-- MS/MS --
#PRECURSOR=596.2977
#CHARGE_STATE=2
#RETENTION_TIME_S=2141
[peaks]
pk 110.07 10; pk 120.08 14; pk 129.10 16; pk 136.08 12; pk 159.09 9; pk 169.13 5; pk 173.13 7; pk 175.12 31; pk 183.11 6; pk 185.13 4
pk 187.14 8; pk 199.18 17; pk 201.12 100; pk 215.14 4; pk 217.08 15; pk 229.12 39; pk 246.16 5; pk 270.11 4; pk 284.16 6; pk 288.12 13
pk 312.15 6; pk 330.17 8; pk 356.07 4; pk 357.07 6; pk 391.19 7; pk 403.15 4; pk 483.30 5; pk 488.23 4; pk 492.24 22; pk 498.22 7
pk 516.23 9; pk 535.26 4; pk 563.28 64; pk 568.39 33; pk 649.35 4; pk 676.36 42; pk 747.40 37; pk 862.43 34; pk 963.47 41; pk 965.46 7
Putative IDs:
#1 DLTDALATTDR (prob. 0.99)
PTMs: none
Elemental formula: C48H82N14O21
Error: +2.5 ppm
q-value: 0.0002
Measured neutral mass: 1190.581 Da
Residues the ladder does not order: D1-L2, T9-D10
Ions assigned:
175.12 y1
391.19 y3
492.24 y4
563.28 y5
676.36 y6
747.40 y7
862.43 y8
963.47 y9
229.12 b2
330.17 b3
516.23 b5
312.15 b3-18
498.22 b5-18
201.12 a2
488.23 a5
185.13 internal AL
187.14 internal LT-28
215.14 internal LT
217.08 internal TD
270.11 internal TDA-18
288.12 internal TDA

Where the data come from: The digesting enzyme was trypsin. Fragmentation by HCD; spectra measured on Q Exactive.